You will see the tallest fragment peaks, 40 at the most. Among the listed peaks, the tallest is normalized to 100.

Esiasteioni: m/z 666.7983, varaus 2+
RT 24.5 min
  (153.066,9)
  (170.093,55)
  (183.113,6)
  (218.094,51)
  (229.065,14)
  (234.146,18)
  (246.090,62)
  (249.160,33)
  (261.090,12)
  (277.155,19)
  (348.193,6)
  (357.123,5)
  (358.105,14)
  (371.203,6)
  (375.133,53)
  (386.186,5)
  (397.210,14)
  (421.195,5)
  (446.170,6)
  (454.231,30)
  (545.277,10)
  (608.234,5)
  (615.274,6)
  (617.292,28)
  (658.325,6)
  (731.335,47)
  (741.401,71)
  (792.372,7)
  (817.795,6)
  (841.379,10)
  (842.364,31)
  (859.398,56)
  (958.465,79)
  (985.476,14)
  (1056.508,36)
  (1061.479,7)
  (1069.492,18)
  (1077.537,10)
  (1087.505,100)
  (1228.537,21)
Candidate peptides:
1) NMEVQNYGYSK	confident
Modified residues: none | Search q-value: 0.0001 | Precursor neutral mass: 1331.582 Da | Order taken from the database: N1-M2, S10-K11
Assigned peaks: 234.146 = y2; 397.210 = y3; 454.231 = y4; 617.292 = y5; 731.335 = y6; 859.398 = y7; 958.465 = y8; 1087.505 = y9; 246.090 = b2; 375.133 = b3; 841.379 = y7-H2O; 842.364 = y7-NH3; 421.195 = y7-H2O^2; 1069.492 = y9-H2O; 229.065 = b2-NH3; 357.123 = b3-H2O; 358.105 = b3-NH3; 218.094 = a2; 261.090 = internal-ME

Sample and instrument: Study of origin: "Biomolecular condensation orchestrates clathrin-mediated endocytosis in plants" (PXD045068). The sample under study is from Arabidopsis thaliana. Recorded for this sample: strain: PSB-D; material: cell suspension culture. Enzymatic digestion was performed using trypsin. Analysis was carried out on Q Exactive.